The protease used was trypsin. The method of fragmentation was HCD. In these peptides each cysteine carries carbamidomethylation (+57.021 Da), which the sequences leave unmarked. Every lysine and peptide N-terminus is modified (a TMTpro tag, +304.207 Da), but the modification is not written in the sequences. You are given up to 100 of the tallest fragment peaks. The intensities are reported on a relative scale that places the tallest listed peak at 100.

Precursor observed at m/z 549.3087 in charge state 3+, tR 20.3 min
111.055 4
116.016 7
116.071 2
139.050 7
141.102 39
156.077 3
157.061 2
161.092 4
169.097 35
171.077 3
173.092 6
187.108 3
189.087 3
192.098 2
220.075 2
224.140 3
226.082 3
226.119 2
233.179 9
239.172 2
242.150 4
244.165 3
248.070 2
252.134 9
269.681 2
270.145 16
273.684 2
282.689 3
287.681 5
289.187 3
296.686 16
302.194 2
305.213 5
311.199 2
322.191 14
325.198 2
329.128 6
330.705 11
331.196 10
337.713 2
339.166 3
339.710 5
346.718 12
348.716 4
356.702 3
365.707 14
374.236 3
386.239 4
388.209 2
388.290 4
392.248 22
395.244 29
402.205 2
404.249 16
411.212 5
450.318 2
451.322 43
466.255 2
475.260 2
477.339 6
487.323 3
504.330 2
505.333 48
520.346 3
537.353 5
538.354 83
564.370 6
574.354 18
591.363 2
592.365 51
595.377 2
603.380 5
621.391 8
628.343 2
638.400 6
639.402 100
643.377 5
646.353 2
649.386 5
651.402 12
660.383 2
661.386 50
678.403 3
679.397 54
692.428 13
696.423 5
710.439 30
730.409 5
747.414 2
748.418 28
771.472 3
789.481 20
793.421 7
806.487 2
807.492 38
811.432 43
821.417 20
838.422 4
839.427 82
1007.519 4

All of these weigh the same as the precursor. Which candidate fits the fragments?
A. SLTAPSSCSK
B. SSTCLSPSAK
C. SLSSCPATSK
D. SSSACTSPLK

Answer: C
Matching the b and y ions to the spectrum gives 5 for A, 2 for B, 13 for C and 2 for D.

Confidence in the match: 0.99
Peak annotations:
* 451.322 = y1
* 538.354 = y2
* 269.681 = y2++
* 639.402 = y3
* 710.439 = y4
* 807.492 = y5
* 404.249 = y5++
* 392.248 = b1
* 505.333 = b2
* 592.365 = b3
* 679.397 = b4
* 839.427 = b5
* 1007.519 = b7
* 520.346 = y2-H2O
* 621.391 = y3-H2O
* 311.199 = y3-H2O++
* 692.428 = y4-H2O
* 346.718 = y4-H2O++
* 789.481 = y5-H2O
* 395.244 = y5-H2O++
* 475.260 = y6-H2O++
* 487.323 = b2-H2O
* 574.354 = b3-H2O
* 661.386 = b4-H2O
* 821.417 = b5-H2O
* 477.339 = a2
* 564.370 = a3
* 651.402 = a4
* 811.432 = a5
* 141.102 = int. PA-CO
* 161.092 = int. TS-CO
* 169.097 = int. PA
* 171.077 = int. TS-H2O
* 173.092 = int. AT
* 189.087 = int. TS
* 220.075 = int. SC-CO
* 248.070 = int. SC
* 252.134 = int. PAT-H2O
* 270.145 = int. PAT
* 329.128 = int. CPA
* 305.213 = intact tag